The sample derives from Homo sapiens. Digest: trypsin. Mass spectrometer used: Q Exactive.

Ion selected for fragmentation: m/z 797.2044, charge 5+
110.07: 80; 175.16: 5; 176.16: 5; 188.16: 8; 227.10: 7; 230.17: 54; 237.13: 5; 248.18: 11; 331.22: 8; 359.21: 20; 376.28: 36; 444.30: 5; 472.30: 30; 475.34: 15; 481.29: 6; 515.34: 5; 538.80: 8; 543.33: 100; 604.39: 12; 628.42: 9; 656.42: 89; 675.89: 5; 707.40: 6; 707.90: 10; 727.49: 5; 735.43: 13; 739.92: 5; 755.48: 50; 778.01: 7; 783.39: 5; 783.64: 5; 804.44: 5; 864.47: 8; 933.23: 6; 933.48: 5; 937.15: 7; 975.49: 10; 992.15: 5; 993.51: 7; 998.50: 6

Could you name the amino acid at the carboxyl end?
Lysine, i.e. K.

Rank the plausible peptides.
(tmt)-EIAIVHS(ph)DAEK(tmt)EQEEEEQK(tmt)QEMEVK(tmt) 90%

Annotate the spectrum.
immonium H = 110.07 | intact tag = 230.17 | int. VH = 237.13 | a1 = 331.22 | b1 = 359.21 | y1 = 376.28 | a2 = 444.30 | b2 = 472.30 | y2 = 475.34 | b7-H3PO4++ = 481.29 | a3 = 515.34 | b8-H3PO4++ = 538.80 | b3 = 543.33 | y3 = 604.39 | a4 = 628.42 | b4 = 656.42 | a5 = 727.49 | y4 = 735.43 | b5 = 755.48 | y5 = 864.47 | y6-NH3 = 975.49